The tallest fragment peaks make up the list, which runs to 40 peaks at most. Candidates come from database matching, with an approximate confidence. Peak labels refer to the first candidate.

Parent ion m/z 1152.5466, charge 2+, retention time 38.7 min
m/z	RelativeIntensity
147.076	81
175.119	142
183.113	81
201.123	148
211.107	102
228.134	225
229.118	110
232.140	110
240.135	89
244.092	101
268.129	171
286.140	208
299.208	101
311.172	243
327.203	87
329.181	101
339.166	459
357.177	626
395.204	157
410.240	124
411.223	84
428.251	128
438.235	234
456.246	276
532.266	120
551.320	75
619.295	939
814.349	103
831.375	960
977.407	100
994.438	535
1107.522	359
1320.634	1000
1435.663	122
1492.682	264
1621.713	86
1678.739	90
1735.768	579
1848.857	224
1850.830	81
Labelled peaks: 175.119 = y1; 232.140 = y2; 395.204 = y3; 532.266 = y4; 619.295 = y5; 831.375 = y7; 994.438 = y8; 1107.522 = y9; 1320.634 = y12; 1435.663 = y13; 1492.682 = y14; 1621.713 = y15; 1678.739 = y16; 1735.768 = y17; 1848.857 = y18; 229.118 = b2; 286.140 = b3; 357.177 = b4; 456.246 = b5; 814.349 = y7-NH3; 977.407 = y8-NH3; 211.107 = b2-H2O; 268.129 = b3-H2O; 339.166 = b4-H2O; 438.235 = b5-H2O; 551.320 = b6-H2O; 201.123 = a2; 329.181 = a4; 428.251 = a5; 228.134 = VGA internal; 244.092 = GGE internal; 327.203 = VGAV internal
Proposed peptide: EVGAVIGGEGN(deam)GGVIYPDSHYGR
ID confidence: secure, 99%
Molecular formula: C100H150N28O35
Calculated mass: 2303.0818 Da
Mass error: -1.4 ppm
Share of listed intensity explained: 91%
Bond coverage: 18 of 22
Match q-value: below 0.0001
Measured neutral mass: 2303.079 Da
Order not fixed by the main ion series: E1-V2, G12-V14, P17-D18

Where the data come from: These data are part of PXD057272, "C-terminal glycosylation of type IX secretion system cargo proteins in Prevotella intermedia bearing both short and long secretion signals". Biological source: Prevotella intermedia ATCC 25611 = DSM 20706. Enzyme used for proteolysis: trypsin. What were the spectra measured on? Orbitrap Fusion Lumos.